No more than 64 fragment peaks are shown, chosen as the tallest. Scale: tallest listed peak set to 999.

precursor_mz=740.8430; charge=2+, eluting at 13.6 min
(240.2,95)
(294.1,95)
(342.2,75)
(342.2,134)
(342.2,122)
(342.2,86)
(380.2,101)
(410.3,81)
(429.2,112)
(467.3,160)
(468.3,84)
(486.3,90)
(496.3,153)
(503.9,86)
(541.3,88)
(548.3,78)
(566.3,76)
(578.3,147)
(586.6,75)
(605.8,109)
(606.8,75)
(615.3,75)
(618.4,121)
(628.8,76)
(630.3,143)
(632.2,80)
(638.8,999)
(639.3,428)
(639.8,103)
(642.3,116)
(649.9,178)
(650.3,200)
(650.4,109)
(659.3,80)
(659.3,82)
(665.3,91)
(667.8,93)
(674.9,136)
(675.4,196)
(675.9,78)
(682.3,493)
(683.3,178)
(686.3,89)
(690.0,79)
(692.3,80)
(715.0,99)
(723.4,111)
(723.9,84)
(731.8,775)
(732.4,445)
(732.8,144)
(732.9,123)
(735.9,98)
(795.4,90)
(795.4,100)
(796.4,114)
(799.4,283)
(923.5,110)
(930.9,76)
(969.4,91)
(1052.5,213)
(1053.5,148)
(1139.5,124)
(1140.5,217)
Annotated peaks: y(10)++ at 638.8, prec-H2O++ at 731.8, y(5) at 682.3, b(7) at 799.4, y(8) at 1052.5, y(5) M+1 at 683.3, y(3) at 467.3, y(8) M+1 at 1053.5, y(4)-NH3 at 578.3, b(3) at 342.2, y(9) at 1139.5, b(4) at 429.2, y(7) at 923.5, y(6) at 795.4, y(5)-NH3 at 665.3, b(6) at 686.3
Candidate: FGHSEQISQERY
Chance of being right: 0.99
PTMs: none | Calculated mass: 1479.6743 Da | Backbone bonds with an ion: 7 of 11 | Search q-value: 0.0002 | Protein: Transmembrane protein 106B (TMEM106B, Q9NUM4) | Position in protein: 237-248 | Residues the ladder does not order: F1-G2, S8-Q9, E10-Y12

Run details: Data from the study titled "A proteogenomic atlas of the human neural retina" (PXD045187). The origin of the sample is Homo sapiens. The protease here was chymotrypsin. Measured on timsTOF Pro 2. Fragments were measured at unit resolution, so match them within 0.5 m/z.